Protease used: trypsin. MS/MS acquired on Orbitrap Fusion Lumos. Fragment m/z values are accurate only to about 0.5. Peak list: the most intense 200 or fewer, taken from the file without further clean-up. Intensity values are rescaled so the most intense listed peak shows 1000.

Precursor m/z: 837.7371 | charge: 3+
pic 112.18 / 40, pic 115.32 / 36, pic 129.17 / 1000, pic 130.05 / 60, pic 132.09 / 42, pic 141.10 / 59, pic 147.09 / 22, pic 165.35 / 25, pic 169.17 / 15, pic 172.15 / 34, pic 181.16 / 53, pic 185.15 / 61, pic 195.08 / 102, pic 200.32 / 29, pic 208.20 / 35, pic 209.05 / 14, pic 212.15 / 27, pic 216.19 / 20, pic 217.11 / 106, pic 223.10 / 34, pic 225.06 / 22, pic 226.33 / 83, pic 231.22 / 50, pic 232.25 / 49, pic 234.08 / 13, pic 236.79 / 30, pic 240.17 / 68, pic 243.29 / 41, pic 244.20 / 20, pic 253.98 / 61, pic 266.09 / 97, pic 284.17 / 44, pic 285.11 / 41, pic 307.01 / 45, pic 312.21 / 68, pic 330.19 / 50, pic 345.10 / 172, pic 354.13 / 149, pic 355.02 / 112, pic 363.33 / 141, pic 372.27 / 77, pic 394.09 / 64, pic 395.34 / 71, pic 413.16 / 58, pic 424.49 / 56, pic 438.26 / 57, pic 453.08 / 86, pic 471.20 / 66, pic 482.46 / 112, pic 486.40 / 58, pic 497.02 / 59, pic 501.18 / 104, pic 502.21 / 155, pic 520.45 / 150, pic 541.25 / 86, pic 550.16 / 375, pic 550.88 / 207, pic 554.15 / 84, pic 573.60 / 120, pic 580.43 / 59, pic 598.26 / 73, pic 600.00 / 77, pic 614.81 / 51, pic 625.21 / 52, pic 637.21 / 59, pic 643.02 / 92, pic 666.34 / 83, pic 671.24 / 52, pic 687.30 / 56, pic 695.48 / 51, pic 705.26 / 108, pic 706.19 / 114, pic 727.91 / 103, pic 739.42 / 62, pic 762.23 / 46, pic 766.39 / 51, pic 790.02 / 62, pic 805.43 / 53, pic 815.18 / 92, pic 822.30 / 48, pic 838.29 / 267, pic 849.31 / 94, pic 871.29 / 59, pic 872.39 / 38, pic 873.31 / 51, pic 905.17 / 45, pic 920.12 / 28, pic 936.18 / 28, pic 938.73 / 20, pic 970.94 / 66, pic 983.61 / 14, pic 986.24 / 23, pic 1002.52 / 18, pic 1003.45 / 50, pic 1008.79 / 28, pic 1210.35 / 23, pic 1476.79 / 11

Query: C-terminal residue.
K = lysine.

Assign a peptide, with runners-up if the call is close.
GGKEEAAGDGPVSEKPPAESVGNGGSK (secure, 99%)

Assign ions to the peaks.
129.17: y1-18
147.09: y1
217.11: y2-17
225.06: b3-18
234.08: y2
354.13: b4-18
372.27: b4
453.08: y14^3 or y10^2
501.18: b5 or y6-18
502.21: y6-17 or y11^2
550.16: y12^2
554.15: b6-18
625.21: b7-18
643.02: b14^2 or b7
687.30: y8-18
705.26: y8
815.18: b9
849.31: y18^2
1002.52: y11

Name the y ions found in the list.
y1, y2, y8, y11, y12 and y18.